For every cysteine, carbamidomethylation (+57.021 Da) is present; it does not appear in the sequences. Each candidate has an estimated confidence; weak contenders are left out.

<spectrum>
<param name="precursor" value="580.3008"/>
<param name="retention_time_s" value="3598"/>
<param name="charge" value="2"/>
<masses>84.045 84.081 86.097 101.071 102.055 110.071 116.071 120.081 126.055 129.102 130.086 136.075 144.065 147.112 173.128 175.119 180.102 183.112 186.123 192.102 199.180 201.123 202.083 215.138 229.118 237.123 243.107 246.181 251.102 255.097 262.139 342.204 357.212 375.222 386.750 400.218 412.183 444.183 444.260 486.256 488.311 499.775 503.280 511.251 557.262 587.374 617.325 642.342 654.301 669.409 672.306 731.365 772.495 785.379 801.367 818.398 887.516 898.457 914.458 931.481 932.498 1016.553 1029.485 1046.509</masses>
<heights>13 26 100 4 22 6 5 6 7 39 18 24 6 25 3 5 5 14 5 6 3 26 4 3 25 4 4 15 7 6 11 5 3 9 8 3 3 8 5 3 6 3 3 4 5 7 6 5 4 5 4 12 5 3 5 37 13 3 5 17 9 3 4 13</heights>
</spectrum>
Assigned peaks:
ion	m/z
y1 +K	147.112
y2 +D	262.139
y3 +I	375.222
y4 +Q	503.280
y5 +N	617.325
y6 +N	731.365
y7 +S	818.398
y8 +L	931.481
y9 +D	1046.509
b2 +LD	229.118
b3 +L	342.204
b7	785.379
b8 +I	898.457
y1-H2O	129.102
y1-NH3	130.086
y3-H2O	357.212
y4-NH3	486.256
y7-NH3	801.367
y8-NH3	914.458
y9-NH3	1029.485
a2	201.123
internal SN	202.083
internal NQ	243.107
internal SNNQ	444.183
Q-NH3 immonium	84.045
K-NH3 immonium	84.081
L/I immonium	86.097
Q immonium	101.071
First choice: LDLSNNQIDK
Est. probability: 0.99
Formula: C48H82N14O19
Monoisotopic mass: 1158.5881 Da
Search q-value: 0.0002
Order taken from the database: none

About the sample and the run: Biological source: Mytilus edulis. Experimental condition: material: digestive gland mitochondria; extract: phosphoprotein enrichment; treatment: normoxic control. Proteolysis was carried out with trypsin. Measurements were performed with Q Exactive as the instrument.